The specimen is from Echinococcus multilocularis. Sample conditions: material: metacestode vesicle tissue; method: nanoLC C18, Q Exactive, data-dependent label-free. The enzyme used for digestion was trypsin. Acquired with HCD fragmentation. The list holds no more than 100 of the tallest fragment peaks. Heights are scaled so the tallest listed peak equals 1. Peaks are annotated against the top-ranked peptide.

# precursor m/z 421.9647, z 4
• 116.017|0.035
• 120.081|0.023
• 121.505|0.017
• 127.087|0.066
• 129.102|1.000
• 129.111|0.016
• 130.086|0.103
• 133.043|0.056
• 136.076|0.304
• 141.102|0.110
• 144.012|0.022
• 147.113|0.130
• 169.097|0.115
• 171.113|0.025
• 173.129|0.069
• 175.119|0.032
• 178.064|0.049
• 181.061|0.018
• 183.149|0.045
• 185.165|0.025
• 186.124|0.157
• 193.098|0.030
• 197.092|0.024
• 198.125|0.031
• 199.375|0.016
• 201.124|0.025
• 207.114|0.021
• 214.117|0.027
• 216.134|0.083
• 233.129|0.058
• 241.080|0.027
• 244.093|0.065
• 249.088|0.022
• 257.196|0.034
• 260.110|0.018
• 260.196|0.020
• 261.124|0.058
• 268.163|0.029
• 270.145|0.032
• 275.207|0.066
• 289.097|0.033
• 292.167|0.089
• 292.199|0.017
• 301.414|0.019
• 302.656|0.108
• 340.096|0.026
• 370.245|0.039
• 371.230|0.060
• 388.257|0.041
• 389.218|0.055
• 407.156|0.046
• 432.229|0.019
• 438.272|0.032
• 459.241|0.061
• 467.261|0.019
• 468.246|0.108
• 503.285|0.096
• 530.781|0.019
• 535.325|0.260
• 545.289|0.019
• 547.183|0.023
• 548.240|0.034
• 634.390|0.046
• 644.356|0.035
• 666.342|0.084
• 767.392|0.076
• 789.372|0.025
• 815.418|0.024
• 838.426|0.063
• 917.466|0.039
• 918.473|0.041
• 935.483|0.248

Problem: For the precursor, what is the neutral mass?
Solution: Evaluating 4 × (m/z − 1.00728) gives 1683.830 Da.

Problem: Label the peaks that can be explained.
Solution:
y1 +K	147.113
y2 +K	275.207
y3 +Y	438.272
y4 +P	535.325
y4++	268.163
y5 +V	634.390
b2 +NV	214.117
y1-H2O	129.102
y1-NH3	130.086
y2-H2O	257.196
b2-NH3	197.092
a2	186.124
int(PYK)	389.218
int(C(cam)QEE)	547.183
immonium C(cam)	133.043
immonium Y	136.076

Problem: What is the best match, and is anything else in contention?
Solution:
  NVC(cam)QEEYKVPYKK (99%)
Further peaks fit a co-eluting peptide: LSKPATYDQIK, charge 3, m/z 421.90; its peaks: b2 201.124, y2 260.196, y3 388.257, y4 503.285, y5 666.342, y6 767.392, y7 838.426, y8 935.483